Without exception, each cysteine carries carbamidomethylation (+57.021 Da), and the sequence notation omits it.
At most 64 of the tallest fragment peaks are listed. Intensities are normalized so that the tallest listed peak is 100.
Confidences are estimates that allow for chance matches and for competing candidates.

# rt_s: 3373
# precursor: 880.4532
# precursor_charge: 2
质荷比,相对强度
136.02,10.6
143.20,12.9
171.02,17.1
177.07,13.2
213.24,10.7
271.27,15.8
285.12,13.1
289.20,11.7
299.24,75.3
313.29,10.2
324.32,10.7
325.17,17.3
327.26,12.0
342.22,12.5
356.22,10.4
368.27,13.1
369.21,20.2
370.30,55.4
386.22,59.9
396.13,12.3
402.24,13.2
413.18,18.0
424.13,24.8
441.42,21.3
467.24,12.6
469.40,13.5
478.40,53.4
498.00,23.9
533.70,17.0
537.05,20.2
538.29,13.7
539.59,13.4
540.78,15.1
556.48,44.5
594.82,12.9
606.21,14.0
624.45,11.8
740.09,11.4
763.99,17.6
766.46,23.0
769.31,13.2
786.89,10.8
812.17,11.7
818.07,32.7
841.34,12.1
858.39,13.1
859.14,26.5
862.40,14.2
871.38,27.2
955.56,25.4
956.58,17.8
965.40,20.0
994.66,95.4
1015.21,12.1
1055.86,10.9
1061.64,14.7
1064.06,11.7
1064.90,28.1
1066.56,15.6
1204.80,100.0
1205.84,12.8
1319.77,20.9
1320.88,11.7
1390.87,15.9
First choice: AVQAADPLPGASAYSVSR, probability 0.90
Monoisotopic mass: 1758.8901 Da
Share of listed intensity explained: 45%
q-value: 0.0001
Protein: Oxalate/formate MFS antiporter (BK022_12070, A0A1S1P0E9)
Order taken from the database: A1-V2, P7-L8, P9-A11, S12-R18
Peaks accounted for:
769.31,y7
994.66,y10
498.00,y10^2
1204.80,y12
1319.77,y13
1390.87,y14
171.02,b2
299.24,b3
370.30,b4
441.42,b5
556.48,b6
766.46,b8
1061.64,b12-NH3
143.20,a2
271.27,a3
342.22,a4
871.38,precursor-H2O^2
136.02,immonium Y
1205.84,y12 M+1
1320.88,y13 M+1

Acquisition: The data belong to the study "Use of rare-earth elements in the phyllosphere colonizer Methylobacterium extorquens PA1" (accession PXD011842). Organism(s): Methylorubrum extorquens PA1. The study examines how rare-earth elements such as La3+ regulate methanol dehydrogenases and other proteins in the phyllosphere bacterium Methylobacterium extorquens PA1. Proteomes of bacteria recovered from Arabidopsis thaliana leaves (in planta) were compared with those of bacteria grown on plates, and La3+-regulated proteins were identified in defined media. Recorded for this sample: strain: PA1; material: bacterial cells. The proteins underwent trypsin digestion. Note that the data were acquired on Orbitrap Fusion with HCD fragmentation. Fragment tolerance: 0.5 m/z.